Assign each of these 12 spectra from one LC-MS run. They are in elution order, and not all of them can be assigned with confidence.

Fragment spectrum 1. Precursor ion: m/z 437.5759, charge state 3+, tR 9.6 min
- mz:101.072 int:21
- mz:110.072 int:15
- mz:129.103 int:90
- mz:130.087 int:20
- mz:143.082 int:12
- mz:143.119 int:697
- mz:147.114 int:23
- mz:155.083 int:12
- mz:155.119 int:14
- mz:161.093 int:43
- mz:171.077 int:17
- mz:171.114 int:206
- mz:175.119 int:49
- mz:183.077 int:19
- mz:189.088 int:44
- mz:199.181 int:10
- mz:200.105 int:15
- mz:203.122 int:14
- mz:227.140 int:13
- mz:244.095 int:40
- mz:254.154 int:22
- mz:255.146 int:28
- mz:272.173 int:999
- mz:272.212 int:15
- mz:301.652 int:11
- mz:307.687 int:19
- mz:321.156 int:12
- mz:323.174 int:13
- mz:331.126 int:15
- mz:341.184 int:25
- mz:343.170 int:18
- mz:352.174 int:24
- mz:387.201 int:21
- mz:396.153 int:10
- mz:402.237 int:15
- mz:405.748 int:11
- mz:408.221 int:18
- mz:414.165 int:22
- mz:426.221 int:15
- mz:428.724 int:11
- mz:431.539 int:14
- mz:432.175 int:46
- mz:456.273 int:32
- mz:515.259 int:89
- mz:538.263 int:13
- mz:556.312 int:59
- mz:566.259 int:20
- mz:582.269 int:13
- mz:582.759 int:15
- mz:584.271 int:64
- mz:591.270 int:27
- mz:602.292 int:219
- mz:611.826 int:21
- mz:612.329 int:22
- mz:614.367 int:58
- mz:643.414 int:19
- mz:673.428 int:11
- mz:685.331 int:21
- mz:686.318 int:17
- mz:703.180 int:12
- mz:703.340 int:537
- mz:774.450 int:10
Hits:
- AQAETHVKDLAK	high
Error: +5.2 ppm
Backbone bonds with an ion: 5 of 11
Matched peaks: 147.114 -> y1, 673.428 -> y6, 405.748 -> y7^2, 456.273 -> y8^2, 556.312 -> y10^2, 200.105 -> b2, 129.103 -> y1-18, 130.087 -> y1-17, 611.826 -> y11-17^2, 183.077 -> b2-17, 101.072 -> immonium Q, 110.072 -> immonium H, 612.329 -> y11-17^2 13C

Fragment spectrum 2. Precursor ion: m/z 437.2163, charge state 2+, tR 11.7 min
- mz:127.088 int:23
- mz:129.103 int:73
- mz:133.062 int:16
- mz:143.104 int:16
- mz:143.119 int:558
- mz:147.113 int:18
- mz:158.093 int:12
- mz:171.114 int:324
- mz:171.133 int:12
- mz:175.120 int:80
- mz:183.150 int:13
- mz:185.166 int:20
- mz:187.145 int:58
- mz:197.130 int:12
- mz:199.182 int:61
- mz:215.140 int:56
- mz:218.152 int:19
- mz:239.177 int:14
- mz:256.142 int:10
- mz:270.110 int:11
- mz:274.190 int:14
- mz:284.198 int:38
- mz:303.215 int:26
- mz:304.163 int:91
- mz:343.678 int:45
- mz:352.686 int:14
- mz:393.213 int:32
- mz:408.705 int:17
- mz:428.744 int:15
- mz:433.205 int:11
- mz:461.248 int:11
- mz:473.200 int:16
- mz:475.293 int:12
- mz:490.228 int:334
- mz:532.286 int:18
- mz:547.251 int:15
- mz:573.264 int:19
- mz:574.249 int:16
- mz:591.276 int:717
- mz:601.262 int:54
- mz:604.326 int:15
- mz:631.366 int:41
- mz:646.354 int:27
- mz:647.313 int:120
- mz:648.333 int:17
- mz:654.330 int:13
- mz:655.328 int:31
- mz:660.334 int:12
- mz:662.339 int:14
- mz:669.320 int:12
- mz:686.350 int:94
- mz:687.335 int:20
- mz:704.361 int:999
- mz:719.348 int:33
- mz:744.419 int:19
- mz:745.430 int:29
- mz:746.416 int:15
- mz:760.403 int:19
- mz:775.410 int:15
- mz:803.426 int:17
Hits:
- GPDWDKR	moderate
Matched peaks: 175.120 -> y1, 303.215 -> y2, 604.326 -> y4, 719.348 -> y5, 408.705 -> y6^2, 270.110 -> b3, 158.093 -> y1-17, 127.088 -> a2
Likely also present: AVLTGEER, charge 2, m/z 437.74; its peaks: 171.114 -> b2, 284.198 -> b3, 304.163 -> y2, 433.205 -> y3, 490.228 -> y4, 591.276 -> y5, 704.361 -> y6, 803.426 -> y7

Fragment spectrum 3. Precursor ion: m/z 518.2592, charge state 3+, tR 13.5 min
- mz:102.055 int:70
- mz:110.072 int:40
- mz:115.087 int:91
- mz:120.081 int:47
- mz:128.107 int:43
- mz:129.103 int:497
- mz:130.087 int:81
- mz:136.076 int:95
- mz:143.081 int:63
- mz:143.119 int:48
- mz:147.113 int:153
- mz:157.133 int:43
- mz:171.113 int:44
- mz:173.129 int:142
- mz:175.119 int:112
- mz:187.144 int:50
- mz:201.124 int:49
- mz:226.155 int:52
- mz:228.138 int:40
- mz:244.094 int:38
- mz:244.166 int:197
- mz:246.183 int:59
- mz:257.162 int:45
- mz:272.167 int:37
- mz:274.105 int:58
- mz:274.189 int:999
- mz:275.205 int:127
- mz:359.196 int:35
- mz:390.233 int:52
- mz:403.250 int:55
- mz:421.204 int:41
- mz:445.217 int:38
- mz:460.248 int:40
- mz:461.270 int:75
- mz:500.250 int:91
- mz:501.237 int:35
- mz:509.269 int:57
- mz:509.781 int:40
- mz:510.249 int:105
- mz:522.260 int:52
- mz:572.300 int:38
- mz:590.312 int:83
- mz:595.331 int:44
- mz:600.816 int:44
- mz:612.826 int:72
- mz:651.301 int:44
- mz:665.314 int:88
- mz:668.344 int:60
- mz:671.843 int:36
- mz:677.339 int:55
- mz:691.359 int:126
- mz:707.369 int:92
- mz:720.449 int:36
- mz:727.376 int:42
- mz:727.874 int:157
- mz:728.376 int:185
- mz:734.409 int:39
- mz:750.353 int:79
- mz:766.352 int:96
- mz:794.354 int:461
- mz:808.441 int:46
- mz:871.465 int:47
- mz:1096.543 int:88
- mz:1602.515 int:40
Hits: unassigned

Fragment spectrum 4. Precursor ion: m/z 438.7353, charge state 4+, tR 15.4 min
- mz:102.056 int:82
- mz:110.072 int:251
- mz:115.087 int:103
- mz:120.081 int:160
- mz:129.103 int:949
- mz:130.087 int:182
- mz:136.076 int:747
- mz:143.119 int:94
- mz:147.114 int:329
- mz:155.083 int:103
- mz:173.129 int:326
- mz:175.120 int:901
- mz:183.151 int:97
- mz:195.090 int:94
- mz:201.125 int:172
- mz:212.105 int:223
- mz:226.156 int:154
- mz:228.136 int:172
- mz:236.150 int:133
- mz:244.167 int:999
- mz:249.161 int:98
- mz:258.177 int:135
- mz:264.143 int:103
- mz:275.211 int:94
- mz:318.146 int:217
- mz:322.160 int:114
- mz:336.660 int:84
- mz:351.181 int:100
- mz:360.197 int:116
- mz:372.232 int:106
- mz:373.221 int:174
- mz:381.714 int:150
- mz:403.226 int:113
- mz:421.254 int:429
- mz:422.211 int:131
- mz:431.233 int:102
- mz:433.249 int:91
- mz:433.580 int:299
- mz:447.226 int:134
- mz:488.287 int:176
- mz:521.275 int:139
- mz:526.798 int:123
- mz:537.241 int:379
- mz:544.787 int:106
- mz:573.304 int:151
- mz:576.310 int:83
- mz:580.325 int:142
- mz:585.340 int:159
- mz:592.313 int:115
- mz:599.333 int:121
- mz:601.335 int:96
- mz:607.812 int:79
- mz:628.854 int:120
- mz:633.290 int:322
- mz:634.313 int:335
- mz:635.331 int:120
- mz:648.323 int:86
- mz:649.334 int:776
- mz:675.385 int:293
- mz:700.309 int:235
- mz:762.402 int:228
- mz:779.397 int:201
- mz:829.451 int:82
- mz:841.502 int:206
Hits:
- AAHAADYPNPQKPFPK	high
Error: +18.8 ppm
Backbone bonds with an ion: 8 of 15
Matched peaks: 147.114 -> y1, 244.167 -> y2, 488.287 -> y4, 841.502 -> y7, 421.254 -> y7^2, 526.798 -> y9^2, 351.181 -> b4, 422.211 -> b5, 537.241 -> b6, 700.309 -> b7, 129.103 -> y1-18, 130.087 -> y1-17, 226.156 -> y2-18, 115.087 -> a2, 110.072 -> immonium H, 120.081 -> immonium F, 136.076 -> immonium Y

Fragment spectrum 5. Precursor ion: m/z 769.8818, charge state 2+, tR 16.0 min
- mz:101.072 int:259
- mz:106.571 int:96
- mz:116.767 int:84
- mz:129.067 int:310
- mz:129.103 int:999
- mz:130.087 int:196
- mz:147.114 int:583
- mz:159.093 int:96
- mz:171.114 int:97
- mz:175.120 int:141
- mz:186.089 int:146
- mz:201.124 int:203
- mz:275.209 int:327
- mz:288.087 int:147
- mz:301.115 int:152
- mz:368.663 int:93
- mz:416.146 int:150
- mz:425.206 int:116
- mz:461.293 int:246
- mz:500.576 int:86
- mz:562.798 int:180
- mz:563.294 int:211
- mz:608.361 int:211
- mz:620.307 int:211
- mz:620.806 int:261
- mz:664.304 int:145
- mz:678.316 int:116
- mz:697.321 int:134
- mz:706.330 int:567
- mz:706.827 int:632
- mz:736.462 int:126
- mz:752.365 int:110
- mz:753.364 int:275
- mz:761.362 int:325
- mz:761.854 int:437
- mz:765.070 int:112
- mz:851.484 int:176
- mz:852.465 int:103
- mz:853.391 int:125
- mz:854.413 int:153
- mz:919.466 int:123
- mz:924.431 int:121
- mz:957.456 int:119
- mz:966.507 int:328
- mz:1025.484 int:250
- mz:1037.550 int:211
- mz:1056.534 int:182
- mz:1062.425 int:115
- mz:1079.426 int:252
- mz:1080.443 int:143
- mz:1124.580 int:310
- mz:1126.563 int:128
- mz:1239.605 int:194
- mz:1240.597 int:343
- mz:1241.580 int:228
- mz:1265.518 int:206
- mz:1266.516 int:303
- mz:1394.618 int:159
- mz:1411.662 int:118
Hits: no confident match

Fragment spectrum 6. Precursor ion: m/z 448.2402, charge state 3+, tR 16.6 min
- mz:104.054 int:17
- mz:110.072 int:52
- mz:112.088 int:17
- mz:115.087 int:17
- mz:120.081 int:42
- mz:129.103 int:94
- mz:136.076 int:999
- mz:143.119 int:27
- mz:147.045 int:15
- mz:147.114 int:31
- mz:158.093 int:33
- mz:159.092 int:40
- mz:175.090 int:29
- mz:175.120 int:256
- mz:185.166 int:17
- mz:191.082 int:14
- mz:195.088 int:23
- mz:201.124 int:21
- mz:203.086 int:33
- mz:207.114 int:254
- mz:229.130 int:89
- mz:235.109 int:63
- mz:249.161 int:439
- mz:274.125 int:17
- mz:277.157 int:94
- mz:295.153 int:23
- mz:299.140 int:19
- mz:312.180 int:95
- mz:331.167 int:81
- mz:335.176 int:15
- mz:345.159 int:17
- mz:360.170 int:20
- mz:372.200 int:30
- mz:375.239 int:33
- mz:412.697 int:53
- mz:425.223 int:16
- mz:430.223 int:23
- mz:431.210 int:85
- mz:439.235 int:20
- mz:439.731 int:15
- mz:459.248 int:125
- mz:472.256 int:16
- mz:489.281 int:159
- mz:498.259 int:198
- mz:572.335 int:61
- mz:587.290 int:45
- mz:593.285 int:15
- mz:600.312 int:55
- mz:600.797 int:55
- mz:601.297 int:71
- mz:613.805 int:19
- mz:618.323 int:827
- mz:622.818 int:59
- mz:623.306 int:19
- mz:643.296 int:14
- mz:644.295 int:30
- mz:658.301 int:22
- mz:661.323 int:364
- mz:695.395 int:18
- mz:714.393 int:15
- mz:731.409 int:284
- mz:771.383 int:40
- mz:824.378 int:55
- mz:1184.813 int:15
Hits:
- KGHYDGLIFHR	moderate
Matched peaks: 175.120 -> y1, 312.180 -> y2, 459.248 -> y3, 572.335 -> y4, 658.301 -> b6, 771.383 -> b7, 158.093 -> y1-17, 295.153 -> y2-17, 110.072 -> immonium H, 112.088 -> immonium R-17, 120.081 -> immonium F, 136.076 -> immonium Y

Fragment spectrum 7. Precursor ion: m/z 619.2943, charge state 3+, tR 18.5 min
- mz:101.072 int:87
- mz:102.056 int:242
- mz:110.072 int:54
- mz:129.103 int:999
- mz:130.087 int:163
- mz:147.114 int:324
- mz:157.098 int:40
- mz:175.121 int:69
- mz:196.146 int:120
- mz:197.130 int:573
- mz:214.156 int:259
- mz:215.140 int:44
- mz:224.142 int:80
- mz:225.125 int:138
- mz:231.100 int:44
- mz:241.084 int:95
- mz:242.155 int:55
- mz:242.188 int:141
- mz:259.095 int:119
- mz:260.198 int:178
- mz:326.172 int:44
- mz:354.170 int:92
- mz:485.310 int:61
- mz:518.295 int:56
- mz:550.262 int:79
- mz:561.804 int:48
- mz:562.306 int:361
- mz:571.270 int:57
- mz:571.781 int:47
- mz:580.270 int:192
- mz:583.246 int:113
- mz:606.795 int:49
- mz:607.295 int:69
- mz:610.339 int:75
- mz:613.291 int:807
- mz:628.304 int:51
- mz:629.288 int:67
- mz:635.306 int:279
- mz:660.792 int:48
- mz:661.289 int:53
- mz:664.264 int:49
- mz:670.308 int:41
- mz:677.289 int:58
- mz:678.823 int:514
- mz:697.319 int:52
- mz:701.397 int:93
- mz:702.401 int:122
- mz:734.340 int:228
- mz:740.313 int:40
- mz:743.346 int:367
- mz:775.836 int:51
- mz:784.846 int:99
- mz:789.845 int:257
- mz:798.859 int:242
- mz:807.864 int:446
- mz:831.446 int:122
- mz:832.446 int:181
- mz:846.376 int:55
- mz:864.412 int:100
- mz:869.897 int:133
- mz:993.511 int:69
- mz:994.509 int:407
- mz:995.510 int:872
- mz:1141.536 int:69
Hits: unknown

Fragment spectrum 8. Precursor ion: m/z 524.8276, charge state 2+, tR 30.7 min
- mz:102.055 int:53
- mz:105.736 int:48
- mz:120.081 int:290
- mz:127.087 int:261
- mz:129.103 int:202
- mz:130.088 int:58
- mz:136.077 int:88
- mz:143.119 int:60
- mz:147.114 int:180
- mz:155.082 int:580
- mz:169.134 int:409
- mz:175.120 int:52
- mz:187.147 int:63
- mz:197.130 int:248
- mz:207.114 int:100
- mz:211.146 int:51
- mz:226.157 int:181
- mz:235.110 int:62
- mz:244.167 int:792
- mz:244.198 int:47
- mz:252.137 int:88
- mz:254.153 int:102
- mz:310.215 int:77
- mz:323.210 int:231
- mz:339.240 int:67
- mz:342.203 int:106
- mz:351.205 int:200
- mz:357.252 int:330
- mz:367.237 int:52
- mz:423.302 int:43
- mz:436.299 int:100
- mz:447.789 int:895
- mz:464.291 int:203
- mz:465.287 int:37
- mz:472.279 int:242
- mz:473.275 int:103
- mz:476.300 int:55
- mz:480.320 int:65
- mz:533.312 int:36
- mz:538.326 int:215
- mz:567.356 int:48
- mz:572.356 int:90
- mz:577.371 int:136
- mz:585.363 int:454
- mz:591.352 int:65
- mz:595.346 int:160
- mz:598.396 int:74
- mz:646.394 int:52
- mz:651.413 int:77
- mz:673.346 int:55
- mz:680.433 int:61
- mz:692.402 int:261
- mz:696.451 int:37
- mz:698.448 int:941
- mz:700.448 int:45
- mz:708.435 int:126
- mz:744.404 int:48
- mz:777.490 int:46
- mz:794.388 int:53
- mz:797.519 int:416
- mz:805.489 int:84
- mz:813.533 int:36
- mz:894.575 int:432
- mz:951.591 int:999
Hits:
- VVELPGLPPK	moderate
Matched peaks: 147.114 -> y1, 244.167 -> y2, 538.326 -> b5, 595.346 -> b6, 708.435 -> b7, 805.489 -> b8, 129.103 -> y1-18, 130.088 -> y1-17, 226.157 -> y2-18, 323.210 -> y3-18, 591.352 -> y6-17, 567.356 -> a6, 680.433 -> a7, 777.490 -> a8, 102.055 -> immonium E

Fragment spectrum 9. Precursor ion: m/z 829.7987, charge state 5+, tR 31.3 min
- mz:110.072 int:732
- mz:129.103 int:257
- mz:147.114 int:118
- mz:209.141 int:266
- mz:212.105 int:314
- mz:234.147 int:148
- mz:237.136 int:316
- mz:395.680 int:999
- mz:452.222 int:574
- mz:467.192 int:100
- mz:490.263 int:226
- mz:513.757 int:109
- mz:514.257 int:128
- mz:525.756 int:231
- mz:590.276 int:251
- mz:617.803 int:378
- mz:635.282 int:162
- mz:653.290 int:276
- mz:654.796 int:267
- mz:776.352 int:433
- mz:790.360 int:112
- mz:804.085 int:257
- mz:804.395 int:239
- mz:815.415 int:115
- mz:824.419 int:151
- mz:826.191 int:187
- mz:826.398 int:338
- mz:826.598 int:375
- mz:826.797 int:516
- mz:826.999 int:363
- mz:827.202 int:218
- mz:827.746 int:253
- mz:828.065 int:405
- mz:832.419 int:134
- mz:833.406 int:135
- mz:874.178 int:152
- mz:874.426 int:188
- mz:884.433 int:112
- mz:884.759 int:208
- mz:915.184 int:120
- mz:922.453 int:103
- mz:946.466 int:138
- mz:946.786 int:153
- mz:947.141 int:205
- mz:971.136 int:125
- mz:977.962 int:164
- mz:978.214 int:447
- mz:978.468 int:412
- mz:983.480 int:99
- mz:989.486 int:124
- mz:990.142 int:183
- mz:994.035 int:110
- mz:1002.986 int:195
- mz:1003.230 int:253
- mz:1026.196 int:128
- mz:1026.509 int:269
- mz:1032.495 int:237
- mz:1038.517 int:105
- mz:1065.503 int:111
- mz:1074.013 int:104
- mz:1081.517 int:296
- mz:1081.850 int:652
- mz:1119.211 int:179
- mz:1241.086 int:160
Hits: unidentified

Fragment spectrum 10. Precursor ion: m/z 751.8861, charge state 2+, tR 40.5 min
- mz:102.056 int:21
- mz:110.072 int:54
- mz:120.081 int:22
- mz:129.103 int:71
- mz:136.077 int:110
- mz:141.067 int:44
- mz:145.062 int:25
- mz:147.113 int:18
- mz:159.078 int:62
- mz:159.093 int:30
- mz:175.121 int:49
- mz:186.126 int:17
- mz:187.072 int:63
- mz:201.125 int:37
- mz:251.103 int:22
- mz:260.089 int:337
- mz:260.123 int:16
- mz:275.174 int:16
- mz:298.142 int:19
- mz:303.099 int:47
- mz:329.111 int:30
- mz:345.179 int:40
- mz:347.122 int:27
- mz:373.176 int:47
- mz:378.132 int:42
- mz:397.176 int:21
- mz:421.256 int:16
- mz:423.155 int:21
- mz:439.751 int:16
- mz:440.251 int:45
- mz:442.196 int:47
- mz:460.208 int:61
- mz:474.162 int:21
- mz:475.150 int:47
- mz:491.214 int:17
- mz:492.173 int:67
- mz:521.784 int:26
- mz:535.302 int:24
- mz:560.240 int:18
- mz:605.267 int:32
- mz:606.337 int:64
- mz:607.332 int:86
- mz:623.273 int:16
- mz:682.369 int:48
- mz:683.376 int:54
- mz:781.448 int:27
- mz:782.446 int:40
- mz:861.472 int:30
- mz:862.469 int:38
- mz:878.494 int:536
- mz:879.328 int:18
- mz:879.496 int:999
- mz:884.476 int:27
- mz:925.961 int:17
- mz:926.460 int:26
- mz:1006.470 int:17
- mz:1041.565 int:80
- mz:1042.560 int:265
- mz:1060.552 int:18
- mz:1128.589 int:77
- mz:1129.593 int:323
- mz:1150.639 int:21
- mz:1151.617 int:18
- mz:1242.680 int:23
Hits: no confident match
Some peaks fit a peptide that may have been co-isolated: SGDLSYPVFNFVR, charge 2, m/z 750.88; its peaks: 145.062 -> b2, 175.121 -> y1, 260.089 -> b3, 421.256 -> y3, 535.302 -> y4, 682.369 -> y5, 878.494 -> y7, 1128.589 -> y9

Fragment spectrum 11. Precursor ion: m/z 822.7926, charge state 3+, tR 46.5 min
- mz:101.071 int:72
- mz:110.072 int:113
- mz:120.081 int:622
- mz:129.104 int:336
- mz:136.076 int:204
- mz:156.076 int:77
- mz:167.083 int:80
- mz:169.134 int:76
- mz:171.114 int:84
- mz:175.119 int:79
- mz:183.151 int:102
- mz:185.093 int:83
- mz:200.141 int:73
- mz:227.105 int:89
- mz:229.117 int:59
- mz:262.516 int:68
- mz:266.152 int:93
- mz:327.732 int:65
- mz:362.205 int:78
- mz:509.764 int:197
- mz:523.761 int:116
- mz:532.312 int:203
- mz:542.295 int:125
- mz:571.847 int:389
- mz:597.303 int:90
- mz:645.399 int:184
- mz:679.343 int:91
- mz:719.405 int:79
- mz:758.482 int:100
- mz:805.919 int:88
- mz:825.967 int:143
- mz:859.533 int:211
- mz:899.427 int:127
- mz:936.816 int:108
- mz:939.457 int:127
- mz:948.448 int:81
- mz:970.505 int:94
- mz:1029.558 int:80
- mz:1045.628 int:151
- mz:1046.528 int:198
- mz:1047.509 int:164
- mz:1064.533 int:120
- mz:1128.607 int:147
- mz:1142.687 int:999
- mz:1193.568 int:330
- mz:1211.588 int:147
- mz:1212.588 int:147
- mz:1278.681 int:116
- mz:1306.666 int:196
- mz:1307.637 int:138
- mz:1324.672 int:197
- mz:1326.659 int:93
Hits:
- (+42.01)-AVQEQVYGFFIPSVTLIGIGASK	high
Error: +14.3 ppm
Backbone bonds with an ion: 8 of 22
Matched peaks: 362.205 -> y4, 532.312 -> y6, 645.399 -> y7, 758.482 -> y8, 859.533 -> y9, 1045.628 -> y11, 1142.687 -> y12, 571.847 -> y12^2, 1211.588 -> b10, 1324.672 -> b11, 129.104 -> y1-18, 679.343 -> b6-18, 899.427 -> b8-18, 1193.568 -> b10-18, 1306.666 -> b11-18, 1307.637 -> b11-17, 167.083 -> int(PS-18), 171.114 -> int(IG), 185.093 -> int(PS), 101.071 -> immonium Q, 120.081 -> immonium F, 136.076 -> immonium Y, 1212.588 -> b10 13C

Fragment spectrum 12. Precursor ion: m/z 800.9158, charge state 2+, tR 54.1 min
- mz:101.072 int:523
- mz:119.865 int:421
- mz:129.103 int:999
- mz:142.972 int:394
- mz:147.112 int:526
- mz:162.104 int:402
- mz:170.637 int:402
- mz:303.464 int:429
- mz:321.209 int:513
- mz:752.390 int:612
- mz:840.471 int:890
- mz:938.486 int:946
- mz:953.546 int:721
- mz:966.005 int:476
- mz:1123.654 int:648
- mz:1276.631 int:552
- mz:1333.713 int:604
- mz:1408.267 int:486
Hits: not identified

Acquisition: The sample: material: cells; genotype: wild type; treatment: electron donor: methanol; dose: 20 mM; medium: sulfate basal medium with cobalt and vitamin B12; time: mid-exponential phase. The digesting enzyme was trypsin. Tandem mass spectra were obtained on Orbitrap Exploris 480 by means of HCD fragmentation.